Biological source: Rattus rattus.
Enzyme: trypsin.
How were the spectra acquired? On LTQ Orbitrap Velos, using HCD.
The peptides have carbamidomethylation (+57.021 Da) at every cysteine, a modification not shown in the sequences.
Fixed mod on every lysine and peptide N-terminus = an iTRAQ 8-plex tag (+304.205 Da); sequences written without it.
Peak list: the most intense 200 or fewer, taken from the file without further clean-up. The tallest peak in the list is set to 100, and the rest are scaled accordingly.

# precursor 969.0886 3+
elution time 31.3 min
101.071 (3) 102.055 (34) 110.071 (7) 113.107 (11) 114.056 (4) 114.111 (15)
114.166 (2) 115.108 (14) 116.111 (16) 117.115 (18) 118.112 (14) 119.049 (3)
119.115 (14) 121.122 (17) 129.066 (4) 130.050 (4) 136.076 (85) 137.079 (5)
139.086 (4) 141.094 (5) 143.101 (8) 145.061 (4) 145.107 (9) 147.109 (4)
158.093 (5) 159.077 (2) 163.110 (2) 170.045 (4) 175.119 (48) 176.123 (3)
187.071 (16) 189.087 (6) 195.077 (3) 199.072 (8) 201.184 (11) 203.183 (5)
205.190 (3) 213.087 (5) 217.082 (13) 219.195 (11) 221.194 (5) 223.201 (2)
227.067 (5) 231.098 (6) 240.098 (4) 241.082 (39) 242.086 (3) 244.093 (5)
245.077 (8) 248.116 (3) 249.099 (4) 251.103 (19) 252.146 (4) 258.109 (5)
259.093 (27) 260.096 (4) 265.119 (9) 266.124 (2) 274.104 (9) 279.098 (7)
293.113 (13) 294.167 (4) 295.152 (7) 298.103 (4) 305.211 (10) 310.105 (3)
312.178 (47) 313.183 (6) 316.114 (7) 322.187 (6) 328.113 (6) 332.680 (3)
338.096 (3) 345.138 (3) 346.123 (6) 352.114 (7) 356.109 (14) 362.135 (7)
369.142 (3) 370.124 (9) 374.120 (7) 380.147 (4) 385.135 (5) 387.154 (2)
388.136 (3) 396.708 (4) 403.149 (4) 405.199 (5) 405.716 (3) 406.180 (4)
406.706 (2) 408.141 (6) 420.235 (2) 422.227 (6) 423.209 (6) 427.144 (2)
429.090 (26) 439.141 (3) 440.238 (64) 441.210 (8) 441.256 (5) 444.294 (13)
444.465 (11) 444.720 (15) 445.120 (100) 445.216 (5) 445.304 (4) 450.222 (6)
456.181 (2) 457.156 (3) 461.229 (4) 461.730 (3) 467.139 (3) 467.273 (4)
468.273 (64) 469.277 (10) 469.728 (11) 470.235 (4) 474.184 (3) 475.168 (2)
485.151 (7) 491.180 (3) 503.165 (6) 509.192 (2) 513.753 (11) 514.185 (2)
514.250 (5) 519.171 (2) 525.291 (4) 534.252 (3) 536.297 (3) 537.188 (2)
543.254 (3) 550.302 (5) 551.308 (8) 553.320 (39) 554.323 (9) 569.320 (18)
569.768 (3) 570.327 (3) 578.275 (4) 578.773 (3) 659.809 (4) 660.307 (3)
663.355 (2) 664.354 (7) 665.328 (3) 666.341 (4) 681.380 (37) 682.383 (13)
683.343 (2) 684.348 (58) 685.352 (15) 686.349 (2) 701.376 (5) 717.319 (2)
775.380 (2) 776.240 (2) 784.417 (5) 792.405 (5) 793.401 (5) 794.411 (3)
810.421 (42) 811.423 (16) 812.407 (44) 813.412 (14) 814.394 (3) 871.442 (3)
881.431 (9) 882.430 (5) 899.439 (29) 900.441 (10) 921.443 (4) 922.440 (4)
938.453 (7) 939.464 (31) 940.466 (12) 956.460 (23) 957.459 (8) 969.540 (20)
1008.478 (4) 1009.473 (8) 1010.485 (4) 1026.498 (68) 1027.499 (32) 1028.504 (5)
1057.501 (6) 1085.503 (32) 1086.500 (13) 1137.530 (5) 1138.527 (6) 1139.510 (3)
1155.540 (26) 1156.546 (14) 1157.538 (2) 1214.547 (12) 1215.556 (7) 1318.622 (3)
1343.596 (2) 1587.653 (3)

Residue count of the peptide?
21 residues in total.

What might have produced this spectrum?
YTDQSGEEEEDYESEEQIQHR
Estimated confidence: 99%
Close rivals: nothing close

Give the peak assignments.
101.071 (imm Q); 102.055 (imm E); 110.071 (imm H); 113.107 (reporter); 114.111 (reporter); 115.108 (reporter); 116.111 (reporter); 117.115 (reporter); 118.112 (reporter); 119.115 (reporter); 121.122 (reporter); 136.076 (imm Y); 137.079 (imm Y isotope); 145.061 (internal SG); 158.093 (y1-NH3); 159.077 (internal GE-CO); 175.119 (y1); 176.123 (y1 isotope); 187.071 (internal GE); 189.087 (internal TD-CO); 199.072 (internal TD-H2O); 217.082 (internal TD); 227.067 (internal ED-H2O); 231.098 (internal EE-CO); 240.098 (internal EQ-H2O); 241.082 (internal EE-H2O); 242.086 (internal EE-H2O isotope); 244.093 (internal DQ); 245.077 (internal ED); 251.103 (internal DY-CO); 258.109 (internal EQ); 259.093 (internal EE); 260.096 (internal EE isotope); 265.119 (internal YE-CO); 266.124 (internal QH); 274.104 (internal SGE); 279.098 (internal DY); 293.113 (internal YE); 294.167 (y2-H2O); 295.152 (y2-NH3); 298.103 (internal GEE-H2O); 305.211 (whole tag); 312.178 (y2); 313.183 (y2 isotope); 316.114 (internal GEE); 328.113 (internal ESE-H2O); 332.680 (y5-NH3²⁺); 345.138 (internal TDQ); 346.123 (internal ESE); 356.109 (internal EED-H2O); 362.135 (internal YES-H2O); 369.142 (internal EEQ-H2O); 370.124 (internal EEE-H2O); 374.120 (internal EED); 380.147 (internal YES); 387.154 (internal EEQ); 388.136 (internal EEE); 396.708 (y6-H2O²⁺); 403.149 (internal SGEE); 405.716 (y6²⁺); 408.141 (internal EDY); 422.227 (y3-H2O); 423.209 (y3-NH3); 440.238 (y3); 461.229 (y7-H2O²⁺); 461.730 (y7-H2O²⁺ isotope); 468.273 (b1); 469.277 (b1 isotope); 474.184 (internal SEEQ); 475.168 (internal ESEE); 503.165 (internal EEED); 509.192 (internal YESE); 513.753 (y8²⁺); 514.250 (y8²⁺ isotope); 536.297 (y4-NH3); 537.188 (internal EEDY); 551.308 (b2-H2O); 553.320 (y4); 554.323 (y4 isotope); 569.320 (b2); 570.327 (b2 isotope); 578.275 (y9²⁺); 578.773 (y9²⁺ isotope); 659.809 (y10²⁺); 660.307 (y10²⁺ isotope); 664.354 (y5-NH3); 666.341 (b3-H2O); 681.380 (y5); 682.383 (y5 isotope); 684.348 (b3); 685.352 (b3 isotope); 686.349 (b3 2nd isotope); 717.319 (y11²⁺); 784.417 (a4); 792.405 (y6-H2O); 793.401 (y6-NH3); 794.411 (y6-NH3 isotope); 810.421 (y6); 811.423 (y6 isotope); 812.407 (b4); 813.412 (b4 isotope); 871.442 (a5); 881.431 (b5-H2O); 882.430 (b5-H2O isotope); 899.439 (b5); 900.441 (b5 isotope); 921.443 (y7-H2O); 922.440 (y7-H2O isotope); 938.453 (b6-H2O); 939.464 (y7); 940.466 (y7 isotope); 956.460 (b6); 957.459 (b6 isotope); 1008.478 (y8-H2O); 1009.473 (y8-NH3); 1010.485 (y8-NH3 isotope); 1026.498 (y8); 1027.499 (y8 isotope); 1028.504 (y8 2nd isotope); 1057.501 (a7); 1085.503 (b7); 1086.500 (b7 isotope); 1137.530 (y9-H2O); 1138.527 (y9-H2O isotope); 1155.540 (y9); 1156.546 (y9 isotope); 1157.538 (y9 2nd isotope); 1214.547 (b8); 1215.556 (b8 isotope); 1343.596 (b9); 1587.653 (b11)

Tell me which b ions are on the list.
b1, b2, b3, b4, b5, b6, b7, b8, b9 and b11.

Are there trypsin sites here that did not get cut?
None present.